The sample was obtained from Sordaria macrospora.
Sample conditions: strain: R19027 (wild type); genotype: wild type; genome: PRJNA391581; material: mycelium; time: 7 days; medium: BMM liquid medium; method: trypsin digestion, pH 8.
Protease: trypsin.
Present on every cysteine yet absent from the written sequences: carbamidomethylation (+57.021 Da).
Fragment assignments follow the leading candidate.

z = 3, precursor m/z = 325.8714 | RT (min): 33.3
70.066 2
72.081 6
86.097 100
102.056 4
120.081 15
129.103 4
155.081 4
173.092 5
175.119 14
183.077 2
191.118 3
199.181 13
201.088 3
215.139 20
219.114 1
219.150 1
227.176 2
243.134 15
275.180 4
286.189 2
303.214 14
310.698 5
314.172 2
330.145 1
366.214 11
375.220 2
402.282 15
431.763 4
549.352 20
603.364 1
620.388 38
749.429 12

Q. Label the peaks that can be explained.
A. y1+ +R (175.119), y2+ +K (303.214), y3+ +V (402.282), y4+ +F (549.352), y4++ (275.180), y5+ +A (620.388), y5++ (310.698), y6+ +E (749.429), y6++ (375.220), y7++ +L (431.763), b2+ +LL (227.176), y2-NH3+ (286.189), y5-NH3+ (603.364), y6-H2O++ (366.214), a2+ (199.181), internal-EA-CO (173.092), internal-EA-H2O (183.077), internal-AF-CO (191.118), internal-EA (201.088), internal-LE-CO (215.139), internal-AF (219.114), internal-LE (243.134), internal-LEA (314.172), immonium V (72.081), immonium L/I (86.097), immonium E (102.056), immonium F (120.081)

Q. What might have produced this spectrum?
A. LLEAFVKR
Est. probability: 99%
Lower-ranked matches: none in contention

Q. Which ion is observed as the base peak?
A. m/z 86.097 corresponds to immonium L/I, i.e. the immonium ion of leucine or isoleucine.

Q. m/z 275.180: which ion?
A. Ion y4++ is the peak at m/z 275.180: the last 4 residues (FVKR), charge 2+.

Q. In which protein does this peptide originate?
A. Response regulatory domain-containing protein (SMACR_06822, A0A8S8ZIA0), residues 860 to 867.